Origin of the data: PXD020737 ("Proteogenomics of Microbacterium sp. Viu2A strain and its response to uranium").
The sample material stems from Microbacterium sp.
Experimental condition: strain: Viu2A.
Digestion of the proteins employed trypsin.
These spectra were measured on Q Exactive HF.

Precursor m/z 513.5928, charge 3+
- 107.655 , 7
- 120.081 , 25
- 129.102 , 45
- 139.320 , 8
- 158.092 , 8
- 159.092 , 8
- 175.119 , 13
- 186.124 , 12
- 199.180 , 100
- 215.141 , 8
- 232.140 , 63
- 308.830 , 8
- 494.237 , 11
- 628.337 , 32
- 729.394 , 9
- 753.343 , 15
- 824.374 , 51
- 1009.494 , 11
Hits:
- LIDSTGKAQMFDGR 90%
Formula: C65H107N19O22S
Monoisotopic mass: 1537.7559 Da
Error: +0.5 ppm
Matched intensity: 71%
Interpreted peaks:
- 175.119: y1 +R
- 232.140: y2 +G
- 494.237: y4 +FD
- 753.343: y6 +QM
- 824.374: y7 +A
- 1009.494: y9 +GK
- 158.092: y1-NH3
- 199.180: a2
- 186.124: internal-GK
- 120.081: imm. F